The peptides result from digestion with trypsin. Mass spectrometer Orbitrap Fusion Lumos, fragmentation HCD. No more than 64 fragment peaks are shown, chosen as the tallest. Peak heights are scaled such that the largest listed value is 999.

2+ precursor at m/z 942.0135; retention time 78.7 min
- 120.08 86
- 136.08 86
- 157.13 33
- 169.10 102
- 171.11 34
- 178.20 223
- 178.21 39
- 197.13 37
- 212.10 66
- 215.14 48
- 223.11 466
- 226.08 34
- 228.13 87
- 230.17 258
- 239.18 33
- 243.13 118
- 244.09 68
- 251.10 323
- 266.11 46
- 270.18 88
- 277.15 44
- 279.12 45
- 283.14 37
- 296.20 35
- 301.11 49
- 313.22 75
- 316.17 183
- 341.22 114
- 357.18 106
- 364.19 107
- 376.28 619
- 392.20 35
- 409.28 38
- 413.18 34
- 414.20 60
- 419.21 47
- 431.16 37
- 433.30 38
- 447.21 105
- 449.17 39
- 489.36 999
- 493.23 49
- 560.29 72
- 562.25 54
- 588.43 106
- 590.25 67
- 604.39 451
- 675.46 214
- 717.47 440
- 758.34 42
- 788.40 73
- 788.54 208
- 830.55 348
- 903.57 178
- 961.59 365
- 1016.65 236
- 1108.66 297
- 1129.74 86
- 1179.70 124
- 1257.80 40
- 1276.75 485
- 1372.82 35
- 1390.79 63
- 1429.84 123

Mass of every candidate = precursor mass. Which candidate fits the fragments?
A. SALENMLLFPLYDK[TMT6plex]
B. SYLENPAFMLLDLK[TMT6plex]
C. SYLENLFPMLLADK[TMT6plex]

(B)
Match counts for b and y ions: 1 for A, 13 for B and 6 for C.

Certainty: 99%
Assignments:
120.08 → immonium F
136.08 → immonium Y
169.10 → PA internal
212.10 → NP internal
215.14 → LE-CO internal
223.11 → a2
226.08 → EN-H2O internal
230.17 → cleaved tag
243.13 → LE internal
244.09 → EN internal
251.10 → b2
277.15 → YL internal
279.12 → FM internal
283.14 → NPA internal
316.17 → PAF internal
357.18 → LEN internal
364.19 → b3
376.28 → y1
392.20 → FML internal
447.21 → PAFM internal
489.36 → y2
493.23 → b4
560.29 → PAFML internal
590.25 → b5-NH3
604.39 → y3
717.47 → y4
758.34 → b7-NH3
830.55 → y5
961.59 → y6
1108.66 → y7
1179.70 → y8
1276.75 → y9
1390.79 → y10